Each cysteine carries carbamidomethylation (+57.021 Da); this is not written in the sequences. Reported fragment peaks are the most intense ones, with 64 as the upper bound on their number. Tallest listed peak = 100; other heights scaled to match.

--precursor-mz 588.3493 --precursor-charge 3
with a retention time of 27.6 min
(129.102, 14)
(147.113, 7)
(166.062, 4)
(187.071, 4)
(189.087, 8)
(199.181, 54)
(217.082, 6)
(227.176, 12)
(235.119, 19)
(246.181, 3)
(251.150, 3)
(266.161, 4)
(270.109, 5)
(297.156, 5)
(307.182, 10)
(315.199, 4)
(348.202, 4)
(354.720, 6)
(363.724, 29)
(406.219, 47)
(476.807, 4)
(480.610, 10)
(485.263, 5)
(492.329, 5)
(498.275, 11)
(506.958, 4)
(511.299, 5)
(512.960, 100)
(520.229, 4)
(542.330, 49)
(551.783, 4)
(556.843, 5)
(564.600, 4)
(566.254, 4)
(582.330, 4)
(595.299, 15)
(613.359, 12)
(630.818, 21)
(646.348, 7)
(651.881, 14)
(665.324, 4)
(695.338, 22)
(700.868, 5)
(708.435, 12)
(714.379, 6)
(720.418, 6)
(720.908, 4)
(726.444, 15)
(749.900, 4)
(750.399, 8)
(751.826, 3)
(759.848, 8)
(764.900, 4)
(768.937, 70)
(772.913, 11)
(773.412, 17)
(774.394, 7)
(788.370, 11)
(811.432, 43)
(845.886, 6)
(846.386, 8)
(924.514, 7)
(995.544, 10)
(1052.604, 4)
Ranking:
#1 LIPHLHKLPGDPAQVK, probability 99%
Mass error: +0.4 ppm
Intensity explained: 60%
Cleavages seen: 10 of 15
Observed mass: 1762.026 Da
Residues whose order the peaks leave open: L5-H6, G10-D11, P12-Q14
Fragment matches: 147.113 -> y1, 246.181 -> y2, 542.330 -> y5, 714.379 -> y7, 811.432 -> y8, 406.219 -> y8++, 924.514 -> y9, 1052.604 -> y10, 651.881 -> y12++, 480.610 -> y13+++, 768.937 -> y14++, 512.960 -> y14+++, 227.176 -> b2, 476.807 -> b8++, 129.102 -> y1-H2O, 199.181 -> a2, 270.109 -> int PGD, 297.156 -> int PAQ, 348.202 -> int IPH, 485.263 -> int PHLH, 492.329 -> int LHKL, 566.254 -> int PGDPAQ, 613.359 -> int PHLHK, 726.444 -> int PHLHKL

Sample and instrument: Sample conditions: run type: standard. The experiment used HCD for fragmentation. Material: synthetic peptides.